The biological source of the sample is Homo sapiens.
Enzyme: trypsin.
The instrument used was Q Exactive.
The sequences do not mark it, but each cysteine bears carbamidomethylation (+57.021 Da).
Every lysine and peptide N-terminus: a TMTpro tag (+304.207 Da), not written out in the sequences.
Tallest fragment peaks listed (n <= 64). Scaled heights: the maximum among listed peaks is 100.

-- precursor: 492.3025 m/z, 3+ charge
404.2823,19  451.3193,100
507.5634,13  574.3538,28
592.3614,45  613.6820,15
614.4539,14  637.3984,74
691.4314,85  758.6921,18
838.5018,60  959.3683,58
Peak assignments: 404.2823: b1; 451.3193: y1; 574.3538: b3-H2O; 592.3614: b3; 637.3984: y2; 691.4314: b4; 838.5018: b5
Call: VSTVFWK (prob. 0.99)
Precursor error: +1.1 ppm
Intensity explained: 78%
Bonds covered: 5 of 6
From protein: Eukaryotic translation initiation factor 3 subunit A (EIF3A, Q14152)
Position in protein: 279-285